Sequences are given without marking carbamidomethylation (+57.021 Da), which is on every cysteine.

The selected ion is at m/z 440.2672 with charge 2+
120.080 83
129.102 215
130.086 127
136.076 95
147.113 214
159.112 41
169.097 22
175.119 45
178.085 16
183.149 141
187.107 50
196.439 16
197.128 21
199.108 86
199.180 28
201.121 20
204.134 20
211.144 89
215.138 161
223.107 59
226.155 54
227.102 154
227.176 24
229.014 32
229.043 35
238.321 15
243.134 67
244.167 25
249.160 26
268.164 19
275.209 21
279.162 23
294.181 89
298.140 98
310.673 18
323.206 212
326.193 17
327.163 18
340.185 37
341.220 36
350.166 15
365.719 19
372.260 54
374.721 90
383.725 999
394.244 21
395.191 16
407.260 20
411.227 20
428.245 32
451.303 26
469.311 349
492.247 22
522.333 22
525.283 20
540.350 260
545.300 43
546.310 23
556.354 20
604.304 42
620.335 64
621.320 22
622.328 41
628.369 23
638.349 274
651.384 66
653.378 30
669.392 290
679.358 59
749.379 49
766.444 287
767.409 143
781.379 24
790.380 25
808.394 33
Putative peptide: APELPKPK
Estimated confidence: 0.90
PTMs: none
Elemental formula: C41H70N10O11
Calculated mass: 878.5226 Da
Precursor error: -3.1 ppm
Share of listed intensity explained: 20%
Bond coverage: 6 of 7
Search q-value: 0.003
Protein: AN1-type zinc finger protein 5 (ZFAND5, O76080)
Organism: Homo sapiens
Fragment ions:
y1-H2O+ 129.102
y1-NH3+ 130.086
y1+ 147.113
b2+ 169.097
y2-H2O+ 226.155
y2+ 244.167
b3+ 298.140
y3+ 372.260
b4+ 411.227
y4-H2O+ 451.303
y4+ 469.311

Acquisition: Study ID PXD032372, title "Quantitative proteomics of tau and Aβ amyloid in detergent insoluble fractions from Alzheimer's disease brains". Sampled organism(s): Homo sapiens. Conditions of this sample: material: frontal cortex; clinical group: Alzheimer's disease. Cleavage enzyme: trypsin. Data were collected with HCD fragmentation on Orbitrap Eclipse.